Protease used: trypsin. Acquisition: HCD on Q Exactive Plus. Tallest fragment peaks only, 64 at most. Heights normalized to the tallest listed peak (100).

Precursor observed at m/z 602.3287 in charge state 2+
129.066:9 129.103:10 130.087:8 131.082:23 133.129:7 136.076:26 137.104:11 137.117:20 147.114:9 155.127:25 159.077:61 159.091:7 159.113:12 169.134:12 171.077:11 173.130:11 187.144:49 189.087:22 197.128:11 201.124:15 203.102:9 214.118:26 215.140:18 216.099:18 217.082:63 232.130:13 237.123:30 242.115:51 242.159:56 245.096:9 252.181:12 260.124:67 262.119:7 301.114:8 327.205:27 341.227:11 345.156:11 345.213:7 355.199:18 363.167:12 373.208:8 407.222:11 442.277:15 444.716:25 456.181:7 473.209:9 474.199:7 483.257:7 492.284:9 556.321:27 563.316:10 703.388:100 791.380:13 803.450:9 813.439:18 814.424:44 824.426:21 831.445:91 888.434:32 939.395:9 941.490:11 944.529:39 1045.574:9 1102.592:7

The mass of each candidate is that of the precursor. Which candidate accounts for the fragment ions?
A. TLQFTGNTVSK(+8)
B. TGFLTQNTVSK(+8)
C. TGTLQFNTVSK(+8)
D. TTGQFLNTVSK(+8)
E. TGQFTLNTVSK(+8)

Final answer: C, TGTLQFNTVSK(+8).

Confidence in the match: 99%
Peak annotations: y(6) at 703.388 | y(7) at 831.445 | b(3) at 260.124 | b(2) at 159.077 | y(2) at 242.159 | b(3)-H2O at 242.115 | TL-CO internal at 187.144 | y(7)-NH3 at 814.424 | y(8) at 944.529 | y(5) at 556.321 | y(1) at 155.127 | a(2) at 131.082 | y(1)-H2O at 137.117 | y(7)-H2O at 813.439 | b(4)-H2O at 355.199 | TL internal at 215.140 | NT internal at 216.099 | y(4) at 442.277 | TV internal at 201.124 | a(3) at 232.130 | FNT internal at 363.167 | TL-H2O internal at 197.128 | y(3) at 341.227 | TV-CO internal at 173.130 | y(7)-H2O 2+ at 407.222 | FNT-H2O internal at 345.156 | y(9) at 1045.574 | b(4) at 373.208 | a(4) at 345.213 | b(5)-H2O at 483.257 | FN internal at 262.119 | y(10) at 1102.592